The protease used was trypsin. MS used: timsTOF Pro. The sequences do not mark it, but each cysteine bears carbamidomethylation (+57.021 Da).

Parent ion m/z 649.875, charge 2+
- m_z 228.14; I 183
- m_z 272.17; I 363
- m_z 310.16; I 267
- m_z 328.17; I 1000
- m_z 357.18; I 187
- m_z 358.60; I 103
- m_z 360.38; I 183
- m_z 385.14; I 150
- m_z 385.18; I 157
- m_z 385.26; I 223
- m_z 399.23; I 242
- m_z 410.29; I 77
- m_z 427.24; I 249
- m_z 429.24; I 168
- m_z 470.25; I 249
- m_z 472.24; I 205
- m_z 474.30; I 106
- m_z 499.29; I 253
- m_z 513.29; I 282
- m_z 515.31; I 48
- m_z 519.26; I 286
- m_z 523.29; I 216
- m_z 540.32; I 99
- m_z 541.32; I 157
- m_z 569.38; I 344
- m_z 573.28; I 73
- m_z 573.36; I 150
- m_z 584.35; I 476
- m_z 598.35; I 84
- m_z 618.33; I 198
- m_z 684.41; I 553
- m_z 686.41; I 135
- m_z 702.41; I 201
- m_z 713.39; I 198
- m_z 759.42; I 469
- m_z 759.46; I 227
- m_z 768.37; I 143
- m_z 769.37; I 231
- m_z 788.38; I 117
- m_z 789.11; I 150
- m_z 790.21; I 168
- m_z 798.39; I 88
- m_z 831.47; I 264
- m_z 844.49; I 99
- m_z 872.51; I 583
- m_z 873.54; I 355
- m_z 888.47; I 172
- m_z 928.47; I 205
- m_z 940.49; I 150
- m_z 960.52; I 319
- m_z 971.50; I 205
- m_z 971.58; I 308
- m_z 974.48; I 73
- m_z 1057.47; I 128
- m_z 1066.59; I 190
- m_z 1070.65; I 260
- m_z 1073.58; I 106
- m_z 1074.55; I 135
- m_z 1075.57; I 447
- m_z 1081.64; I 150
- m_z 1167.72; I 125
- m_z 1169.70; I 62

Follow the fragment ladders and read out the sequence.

Precursor record: m/z 649.875 | charge 2+ | neutral mass 1297.735 Da.

Starting from water plus a proton (19.018), the y series reads from the C-terminus:
y 474.30: +455.28 = residues not identified by this step
y 573.36: +99.06 = V
y 702.41: +129.05 = E
y 759.42: +57.01 = G
y 872.51: +113.09 = L/I
y 971.58: +99.07 = V
y 1070.65: +99.07 = V
y 1167.72: +97.07 = P
From the last y ion to the intact peptide (MH+): 131.02 = M

b ions: N-terminus first, starting mass one proton (1.007):
b 328.17: +327.16 = residues not identified by this step
b 427.24: +99.07 = V
b 540.32: +113.08 = L/I
b 940.49: +400.17 = residues not identified by this step
Mass difference, last b ion to MH+ minus H2O: 340.24 = residues not identified by this step

Across the two ladders, b 940.49 to the complement of y 474.30: 115.04 = D

Combined: MPVVLGEVD[340.24]. These steps give only the mass of each gap. Read L as L or I.

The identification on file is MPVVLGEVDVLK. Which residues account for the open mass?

340.24 Da is VLK, whose residues add up to 340.247.
Its calculated mass is 1297.732 Da, and the precursor gives 1297.735.

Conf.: confident, 99%
Interpreted peaks: y4 474.30, y5 573.36, y6 702.41, y7 759.42, y8 872.51, y9 971.58, y10 1070.65, y11 1167.72, y11 2+ 584.35, b3 328.17, b4 427.24, b5 540.32, b9 940.49, b3-H2O 310.16
Probably mixed in: ILNEFDAIIPR [z=2] - y3 385.26, y5 569.38, y6 684.41, y7 831.47, y8 960.52